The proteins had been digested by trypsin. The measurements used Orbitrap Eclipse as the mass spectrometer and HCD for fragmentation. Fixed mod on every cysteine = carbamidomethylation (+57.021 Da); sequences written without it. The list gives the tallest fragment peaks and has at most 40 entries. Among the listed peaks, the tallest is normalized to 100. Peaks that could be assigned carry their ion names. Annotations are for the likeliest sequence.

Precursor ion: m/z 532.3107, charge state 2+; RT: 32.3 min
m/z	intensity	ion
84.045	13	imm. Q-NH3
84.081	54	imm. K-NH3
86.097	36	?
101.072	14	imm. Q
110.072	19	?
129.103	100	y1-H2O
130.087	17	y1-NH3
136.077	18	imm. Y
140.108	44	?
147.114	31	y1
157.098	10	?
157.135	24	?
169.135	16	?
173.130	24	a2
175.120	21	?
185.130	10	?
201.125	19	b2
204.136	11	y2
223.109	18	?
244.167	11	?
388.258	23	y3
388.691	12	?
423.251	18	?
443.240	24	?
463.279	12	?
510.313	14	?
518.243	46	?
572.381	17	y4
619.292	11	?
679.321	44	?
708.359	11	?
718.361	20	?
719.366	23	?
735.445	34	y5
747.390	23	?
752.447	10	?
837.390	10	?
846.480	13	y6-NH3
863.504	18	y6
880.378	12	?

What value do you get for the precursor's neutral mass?
The value is 1062.607 Da, the product of (m/z − 1.00728) and 2.

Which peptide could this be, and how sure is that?
VTQYK[+56.0262]K[+56.0262]GK - high